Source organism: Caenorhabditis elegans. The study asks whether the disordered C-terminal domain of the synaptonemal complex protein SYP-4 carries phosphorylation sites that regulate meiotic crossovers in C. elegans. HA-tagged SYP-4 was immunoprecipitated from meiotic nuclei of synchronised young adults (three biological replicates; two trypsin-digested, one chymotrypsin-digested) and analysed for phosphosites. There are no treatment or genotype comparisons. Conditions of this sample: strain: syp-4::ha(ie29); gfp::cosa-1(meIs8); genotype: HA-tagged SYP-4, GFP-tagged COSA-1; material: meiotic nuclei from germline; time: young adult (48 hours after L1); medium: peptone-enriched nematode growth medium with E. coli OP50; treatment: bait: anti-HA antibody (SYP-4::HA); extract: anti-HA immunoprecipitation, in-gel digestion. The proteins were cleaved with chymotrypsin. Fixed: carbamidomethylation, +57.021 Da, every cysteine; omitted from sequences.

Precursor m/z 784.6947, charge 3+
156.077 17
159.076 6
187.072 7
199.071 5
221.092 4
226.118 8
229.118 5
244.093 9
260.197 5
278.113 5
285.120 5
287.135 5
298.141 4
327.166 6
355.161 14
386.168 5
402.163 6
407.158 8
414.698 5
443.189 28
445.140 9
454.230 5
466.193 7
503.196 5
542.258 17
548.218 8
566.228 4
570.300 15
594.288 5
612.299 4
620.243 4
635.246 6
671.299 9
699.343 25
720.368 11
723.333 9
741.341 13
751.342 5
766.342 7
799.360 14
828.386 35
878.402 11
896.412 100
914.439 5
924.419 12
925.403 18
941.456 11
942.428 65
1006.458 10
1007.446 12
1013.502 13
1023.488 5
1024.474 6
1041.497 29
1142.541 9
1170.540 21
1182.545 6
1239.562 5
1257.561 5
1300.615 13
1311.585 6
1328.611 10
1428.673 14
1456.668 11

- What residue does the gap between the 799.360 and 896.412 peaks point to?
  The gap is 97.052, which matches proline (P), residue mass 97.053.

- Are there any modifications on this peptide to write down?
  The answer is no.

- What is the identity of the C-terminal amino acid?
  Histidine, H.

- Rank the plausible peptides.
  QRADVEENVESAQPGAEVGTEH
Match confidence: 0.99

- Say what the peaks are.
  896.41 [y9], 942.43 [b8], 828.39 [b7], 1041.50 [b9], 443.19 [y4], 699.34 [b6], 1170.54 [b10], 925.40 [b8-NH3], 156.08 [y1], 542.26 [y5], 570.30 [b5], 799.36 [y8], 1428.67 [a13], 355.16 [int(PGAE)], 1013.50 [a9], 1300.62 [a12], 1007.45 [y10-NH3], 924.42 [b8-H2O], 1456.67 [b13], 878.40 [y9-H2O], 1328.61 [b12], 1006.46 [y10-H2O], 244.09 [int(EN)], 1142.54 [a10], 671.30 [y6], 226.12 [int(QP)], 187.07 [int(AD)], 159.08 [int(SA)], 1182.55 [y12], 1024.47 [y10], 1311.59 [y13], 285.12 [y2], 1257.56 [b11], 386.17 [y3], 287.14 [int(SAQ)], 1239.56 [b11-H2O], 229.12 [int(VE)], 914.44 [a8], 454.23 [int(PGAEV)], 414.70 [b7(2+)], 1023.49 [b9-H2O]

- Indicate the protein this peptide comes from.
  Large ribosomal subunit protein mL44 (mrpl-44, P34384), residues 89 to 110.

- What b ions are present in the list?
  b5, b6, b7, b8, b9, b10, b11, b12 and b13.